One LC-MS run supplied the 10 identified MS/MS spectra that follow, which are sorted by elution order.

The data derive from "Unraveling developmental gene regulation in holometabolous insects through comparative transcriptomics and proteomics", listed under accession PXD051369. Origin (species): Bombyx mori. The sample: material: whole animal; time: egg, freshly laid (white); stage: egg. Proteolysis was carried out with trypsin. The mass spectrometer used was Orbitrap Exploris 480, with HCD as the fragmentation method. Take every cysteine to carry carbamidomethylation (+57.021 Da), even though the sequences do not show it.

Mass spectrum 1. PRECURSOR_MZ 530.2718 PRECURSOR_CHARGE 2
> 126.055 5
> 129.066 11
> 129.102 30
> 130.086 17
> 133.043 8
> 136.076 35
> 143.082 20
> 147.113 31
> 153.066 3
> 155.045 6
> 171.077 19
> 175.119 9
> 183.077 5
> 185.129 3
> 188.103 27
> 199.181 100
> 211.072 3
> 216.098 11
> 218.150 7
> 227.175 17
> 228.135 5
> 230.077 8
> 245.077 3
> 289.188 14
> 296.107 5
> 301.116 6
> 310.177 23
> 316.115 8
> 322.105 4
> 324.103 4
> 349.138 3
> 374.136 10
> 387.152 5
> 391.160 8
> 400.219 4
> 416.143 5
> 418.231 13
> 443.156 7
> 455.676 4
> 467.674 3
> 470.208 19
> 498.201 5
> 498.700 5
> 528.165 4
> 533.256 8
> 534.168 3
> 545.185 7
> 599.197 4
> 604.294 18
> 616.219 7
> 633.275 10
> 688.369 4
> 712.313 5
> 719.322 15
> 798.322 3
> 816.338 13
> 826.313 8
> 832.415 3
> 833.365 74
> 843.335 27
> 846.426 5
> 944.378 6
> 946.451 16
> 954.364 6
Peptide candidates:
* IINDADEAAK, 99%
Bond coverage: 9 of 9 | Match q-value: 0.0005
Peak annotations: 129.102 [y1-H2O], 130.086 [y1-NH3], 143.082 [int. AA], 147.113 [y1], 199.181 [a2], 218.150 [y2], 227.175 [b2], 228.135 [int. IN], 230.077 [int. ND], 245.077 [int. DE], 289.188 [y3], 301.116 [int. NDA], 316.115 [int. ADE], 387.152 [int. ADEA], 400.219 [y4-H2O], 416.143 [int. NDAD], 418.231 [y4], 533.256 [y5], 604.294 [y6], 719.322 [y7], 816.338 [y8-NH3], 833.365 [y8], 946.451 [y9]

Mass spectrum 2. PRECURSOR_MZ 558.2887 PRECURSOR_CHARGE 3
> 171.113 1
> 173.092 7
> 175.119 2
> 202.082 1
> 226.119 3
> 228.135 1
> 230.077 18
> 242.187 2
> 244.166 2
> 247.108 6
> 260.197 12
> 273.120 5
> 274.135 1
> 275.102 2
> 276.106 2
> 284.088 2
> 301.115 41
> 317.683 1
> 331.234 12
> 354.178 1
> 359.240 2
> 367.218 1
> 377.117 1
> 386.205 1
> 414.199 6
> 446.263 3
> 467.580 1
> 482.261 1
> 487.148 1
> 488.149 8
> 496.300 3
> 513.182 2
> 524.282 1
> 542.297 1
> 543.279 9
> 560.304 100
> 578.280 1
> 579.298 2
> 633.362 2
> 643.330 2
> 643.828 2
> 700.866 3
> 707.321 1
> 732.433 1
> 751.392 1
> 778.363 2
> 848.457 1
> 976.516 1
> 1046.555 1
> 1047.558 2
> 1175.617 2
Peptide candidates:
* TATPQQAQDVHHALR, 90%
Bond coverage: 8 of 14 | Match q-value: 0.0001
Peak annotations: 173.092 [b2], 175.119 [y1], 274.135 [b3], 359.240 [y3], 496.300 [y4], 579.298 [y10-NH3++], 633.362 [y5], 643.330 [y11-NH3++], 643.828 [y11-NH3++ iso1], 732.433 [y6], 1046.555 [y9]

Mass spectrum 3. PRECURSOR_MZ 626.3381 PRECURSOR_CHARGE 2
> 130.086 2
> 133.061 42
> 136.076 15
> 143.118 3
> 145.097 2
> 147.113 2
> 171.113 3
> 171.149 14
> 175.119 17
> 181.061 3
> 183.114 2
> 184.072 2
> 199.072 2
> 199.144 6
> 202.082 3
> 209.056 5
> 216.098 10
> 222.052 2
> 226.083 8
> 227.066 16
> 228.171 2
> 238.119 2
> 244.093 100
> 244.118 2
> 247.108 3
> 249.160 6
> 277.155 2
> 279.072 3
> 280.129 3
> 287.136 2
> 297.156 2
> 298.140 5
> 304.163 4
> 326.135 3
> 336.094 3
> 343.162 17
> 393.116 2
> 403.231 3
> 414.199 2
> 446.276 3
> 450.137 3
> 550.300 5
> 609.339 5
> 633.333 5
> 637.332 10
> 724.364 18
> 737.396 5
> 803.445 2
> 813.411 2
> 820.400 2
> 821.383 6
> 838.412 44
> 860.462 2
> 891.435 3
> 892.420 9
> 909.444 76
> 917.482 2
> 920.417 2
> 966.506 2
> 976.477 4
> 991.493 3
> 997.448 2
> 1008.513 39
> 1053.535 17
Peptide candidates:
* VVSQTQYSLAR, 90%
Bond coverage: 6 of 10 | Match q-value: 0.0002
Peak annotations: 136.076 [Imm-Y], 171.149 [a2], 175.119 [y1], 199.144 [b2], 446.276 [y4], 609.339 [y5], 737.396 [y6], 966.506 [y8], 1053.535 [y9]
Likely co-fragmented peptide: DQVANSSFVER [z=2] - 244.093 [b2], 304.163 [y2], 343.162 [b3], 403.231 [y3], 414.199 [b4], 550.300 [y4], 637.332 [y5], 724.364 [y6], 838.412 [y7], 909.444 [y8], 1008.513 [y9]

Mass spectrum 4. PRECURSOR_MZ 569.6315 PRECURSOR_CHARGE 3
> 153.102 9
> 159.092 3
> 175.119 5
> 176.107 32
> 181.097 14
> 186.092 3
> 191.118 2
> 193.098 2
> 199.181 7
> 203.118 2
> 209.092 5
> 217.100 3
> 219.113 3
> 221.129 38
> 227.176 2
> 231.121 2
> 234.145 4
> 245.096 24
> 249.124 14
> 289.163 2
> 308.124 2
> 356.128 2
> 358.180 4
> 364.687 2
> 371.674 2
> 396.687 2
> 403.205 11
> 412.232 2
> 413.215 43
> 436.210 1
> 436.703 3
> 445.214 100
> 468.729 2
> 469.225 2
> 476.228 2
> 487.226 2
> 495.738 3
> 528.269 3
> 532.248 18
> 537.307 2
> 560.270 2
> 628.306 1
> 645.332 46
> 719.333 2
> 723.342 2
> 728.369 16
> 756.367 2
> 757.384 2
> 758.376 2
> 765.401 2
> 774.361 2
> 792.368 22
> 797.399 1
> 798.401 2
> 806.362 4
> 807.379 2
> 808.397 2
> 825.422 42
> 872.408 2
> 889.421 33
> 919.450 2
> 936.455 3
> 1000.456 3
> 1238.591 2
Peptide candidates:
* IINKHDDLYM[+15.9949]TLSK, 90%
Bond coverage: 4 of 13 | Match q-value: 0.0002
Peak annotations: 199.181 [a2], 227.176 [b2], 234.145 [y2], 728.369 [b12-H2O++], 758.376 [y6], 765.401 [y13-CH4SO++], 797.399 [y13++]

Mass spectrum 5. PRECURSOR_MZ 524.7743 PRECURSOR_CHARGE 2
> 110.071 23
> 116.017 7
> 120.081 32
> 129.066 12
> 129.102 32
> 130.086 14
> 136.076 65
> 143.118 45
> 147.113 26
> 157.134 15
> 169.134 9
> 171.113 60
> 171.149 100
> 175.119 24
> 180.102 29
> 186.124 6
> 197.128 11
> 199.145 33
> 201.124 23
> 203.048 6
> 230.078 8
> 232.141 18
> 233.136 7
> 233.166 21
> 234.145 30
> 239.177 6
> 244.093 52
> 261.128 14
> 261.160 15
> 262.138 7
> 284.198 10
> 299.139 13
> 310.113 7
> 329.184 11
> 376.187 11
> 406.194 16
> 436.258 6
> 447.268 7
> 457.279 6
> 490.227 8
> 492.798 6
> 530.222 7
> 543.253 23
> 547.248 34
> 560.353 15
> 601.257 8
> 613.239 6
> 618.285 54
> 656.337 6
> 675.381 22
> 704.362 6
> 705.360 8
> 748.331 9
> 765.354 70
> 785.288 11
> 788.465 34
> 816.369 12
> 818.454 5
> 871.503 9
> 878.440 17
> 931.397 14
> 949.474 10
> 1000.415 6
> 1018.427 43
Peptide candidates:
* VAIFAGNNDK, 99%
Bond coverage: 9 of 9 | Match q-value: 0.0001
Peak annotations: 120.081 [Imm-F], 129.102 [y1-H2O], 130.086 [y1-NH3], 143.118 [a2], 147.113 [y1], 171.113 [b2], 262.138 [y2], 284.198 [b3], 376.187 [y3], 490.227 [y4], 530.222 [y5-NH3], 547.248 [y5], 601.257 [y6-NH3], 618.285 [y6], 656.337 [b7-NH3], 748.331 [y7-NH3], 765.354 [y7], 878.440 [y8], 949.474 [y9]

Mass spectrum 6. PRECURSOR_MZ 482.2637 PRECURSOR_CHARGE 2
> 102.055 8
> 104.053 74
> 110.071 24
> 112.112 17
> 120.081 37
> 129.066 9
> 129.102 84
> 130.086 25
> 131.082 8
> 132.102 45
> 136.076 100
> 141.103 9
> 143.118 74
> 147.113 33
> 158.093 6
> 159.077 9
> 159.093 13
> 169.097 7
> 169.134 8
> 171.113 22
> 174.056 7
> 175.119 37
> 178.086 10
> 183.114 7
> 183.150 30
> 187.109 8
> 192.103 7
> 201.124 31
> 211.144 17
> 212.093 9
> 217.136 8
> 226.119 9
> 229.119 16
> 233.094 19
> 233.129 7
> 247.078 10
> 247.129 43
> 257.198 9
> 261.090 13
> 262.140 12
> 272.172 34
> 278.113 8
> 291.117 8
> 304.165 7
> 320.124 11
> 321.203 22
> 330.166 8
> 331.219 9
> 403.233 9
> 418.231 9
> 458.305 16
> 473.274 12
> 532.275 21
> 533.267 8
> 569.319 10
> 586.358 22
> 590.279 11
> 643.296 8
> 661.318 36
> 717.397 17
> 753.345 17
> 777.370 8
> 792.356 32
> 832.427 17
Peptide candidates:
* KKTDIMDL, 99%
Bond coverage: 5 of 7 | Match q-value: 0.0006
Peak annotations: 104.053 [Imm-M], 132.102 [y1], 229.119 [y2-H2O], 247.129 [y2], 257.198 [b2], 330.166 [int. TDI], 473.274 [b4], 586.358 [b5], 717.397 [b6], 832.427 [b7]

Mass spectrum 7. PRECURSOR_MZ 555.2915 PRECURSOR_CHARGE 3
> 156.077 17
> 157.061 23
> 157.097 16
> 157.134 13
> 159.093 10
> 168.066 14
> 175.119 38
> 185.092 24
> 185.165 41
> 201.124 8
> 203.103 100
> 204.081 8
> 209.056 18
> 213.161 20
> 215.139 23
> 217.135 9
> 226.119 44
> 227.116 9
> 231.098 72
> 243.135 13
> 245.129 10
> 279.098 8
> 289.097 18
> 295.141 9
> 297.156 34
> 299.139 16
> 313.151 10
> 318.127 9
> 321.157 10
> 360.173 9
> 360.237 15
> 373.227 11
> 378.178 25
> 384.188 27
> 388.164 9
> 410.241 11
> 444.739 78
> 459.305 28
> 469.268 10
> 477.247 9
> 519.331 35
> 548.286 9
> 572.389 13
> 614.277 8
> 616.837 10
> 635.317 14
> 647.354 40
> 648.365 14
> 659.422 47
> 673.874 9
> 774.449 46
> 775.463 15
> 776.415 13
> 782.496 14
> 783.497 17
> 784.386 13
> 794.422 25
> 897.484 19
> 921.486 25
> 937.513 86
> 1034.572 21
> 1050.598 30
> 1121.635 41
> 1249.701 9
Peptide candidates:
* IECAGVICLEPFKK, 90%
Bond coverage: 5 of 13 | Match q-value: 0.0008
Peak annotations: 215.139 [a2], 243.135 [b2], 519.331 [y4], 648.365 [y5], 921.486 [y7], 1034.572 [y8]

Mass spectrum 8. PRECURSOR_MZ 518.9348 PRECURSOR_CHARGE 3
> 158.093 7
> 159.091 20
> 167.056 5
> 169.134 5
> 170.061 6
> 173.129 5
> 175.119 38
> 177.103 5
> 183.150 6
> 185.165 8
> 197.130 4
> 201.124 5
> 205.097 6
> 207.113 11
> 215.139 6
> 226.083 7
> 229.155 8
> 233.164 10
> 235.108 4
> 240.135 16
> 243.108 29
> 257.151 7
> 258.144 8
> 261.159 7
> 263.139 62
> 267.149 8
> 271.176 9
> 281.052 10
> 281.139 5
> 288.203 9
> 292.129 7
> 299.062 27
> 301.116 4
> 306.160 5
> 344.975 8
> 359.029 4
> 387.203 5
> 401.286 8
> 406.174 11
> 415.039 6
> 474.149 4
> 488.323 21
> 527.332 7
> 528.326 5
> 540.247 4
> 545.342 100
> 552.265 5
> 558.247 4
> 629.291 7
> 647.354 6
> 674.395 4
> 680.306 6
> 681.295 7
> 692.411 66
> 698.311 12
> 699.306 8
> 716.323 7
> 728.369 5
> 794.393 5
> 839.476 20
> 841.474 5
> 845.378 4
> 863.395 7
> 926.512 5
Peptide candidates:
* EKGENASFFGSLLR, 99%
Bond coverage: 10 of 13 | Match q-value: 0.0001
Peak annotations: 158.093 [y1-NH3], 173.129 [int. SL-CO], 175.119 [y1], 177.103 [int. FG-CO], 201.124 [int. SL], 205.097 [int. FG], 207.113 [int. SF-CO], 235.108 [int. SF], 240.135 [b2-H2O], 258.144 [b2], 271.176 [y2-NH3], 288.203 [y2], 292.129 [int. FGS], 301.116 [int. GEN], 401.286 [y3], 488.323 [y4], 527.332 [y5-H2O], 540.247 [b5-H2O], 545.342 [y5], 558.247 [b5], 629.291 [b6], 674.395 [y6-H2O], 692.411 [y6], 698.311 [b7-H2O], 699.306 [b7-NH3], 716.323 [b7], 839.476 [y7], 845.378 [b8-H2O], 863.395 [b8], 926.512 [y8]

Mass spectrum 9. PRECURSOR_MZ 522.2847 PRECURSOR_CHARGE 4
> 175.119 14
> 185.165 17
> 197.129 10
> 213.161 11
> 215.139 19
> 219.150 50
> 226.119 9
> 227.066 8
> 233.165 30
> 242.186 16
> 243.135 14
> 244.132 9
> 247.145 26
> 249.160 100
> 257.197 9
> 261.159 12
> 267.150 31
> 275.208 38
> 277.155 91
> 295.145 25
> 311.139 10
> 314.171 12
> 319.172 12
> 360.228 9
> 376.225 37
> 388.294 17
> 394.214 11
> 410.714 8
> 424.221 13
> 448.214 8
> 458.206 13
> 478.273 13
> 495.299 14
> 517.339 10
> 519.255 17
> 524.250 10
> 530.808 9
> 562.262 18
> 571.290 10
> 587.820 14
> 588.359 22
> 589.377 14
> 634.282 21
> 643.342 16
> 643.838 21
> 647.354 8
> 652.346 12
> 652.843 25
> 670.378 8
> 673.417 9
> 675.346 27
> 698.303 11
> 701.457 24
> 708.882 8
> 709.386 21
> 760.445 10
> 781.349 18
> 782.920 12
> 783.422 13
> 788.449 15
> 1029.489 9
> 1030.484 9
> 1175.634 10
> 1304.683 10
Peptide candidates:
* YLVFFLEDDDKLAEIKK, 99%
Bond coverage: 9 of 16 | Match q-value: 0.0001
Peak annotations: 249.160 [a2], 257.197 [y2-H2O], 275.208 [y2], 277.155 [b2], 314.171 [int. LAE], 360.228 [int. LVF], 376.225 [b3], 388.294 [y3], 394.214 [int. VFF], 517.339 [y4], 587.820 [y10++], 643.342 [y11-H2O++], 643.838 [y11-NH3++], 652.346 [y11++], 701.457 [y6], 708.882 [y12++]

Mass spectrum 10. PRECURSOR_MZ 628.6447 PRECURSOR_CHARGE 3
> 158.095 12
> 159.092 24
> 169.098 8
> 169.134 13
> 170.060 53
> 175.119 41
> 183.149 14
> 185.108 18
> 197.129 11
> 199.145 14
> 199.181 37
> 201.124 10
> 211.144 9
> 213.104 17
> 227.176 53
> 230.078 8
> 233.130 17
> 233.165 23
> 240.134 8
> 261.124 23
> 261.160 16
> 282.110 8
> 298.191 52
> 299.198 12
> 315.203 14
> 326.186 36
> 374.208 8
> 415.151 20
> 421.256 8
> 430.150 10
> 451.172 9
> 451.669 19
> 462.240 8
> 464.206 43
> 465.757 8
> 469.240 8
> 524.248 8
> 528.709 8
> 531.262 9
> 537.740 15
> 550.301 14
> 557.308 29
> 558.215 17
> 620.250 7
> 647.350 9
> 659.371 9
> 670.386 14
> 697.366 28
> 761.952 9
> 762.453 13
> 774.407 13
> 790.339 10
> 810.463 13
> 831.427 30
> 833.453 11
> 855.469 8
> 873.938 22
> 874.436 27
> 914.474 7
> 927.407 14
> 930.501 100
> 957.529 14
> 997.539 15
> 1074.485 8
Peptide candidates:
* HGGRQEFDFLFEVFR, 99%
Bond coverage: 7 of 14 | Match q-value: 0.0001
Peak annotations: 158.095 [y1-NH3], 175.119 [y1], 421.256 [y3], 464.206 [b8++], 537.740 [b9++], 550.301 [y4], 697.366 [y5], 810.463 [y6], 873.938 [y14++], 874.436 [y14++ iso1], 927.407 [b8], 957.529 [y7], 1074.485 [b9]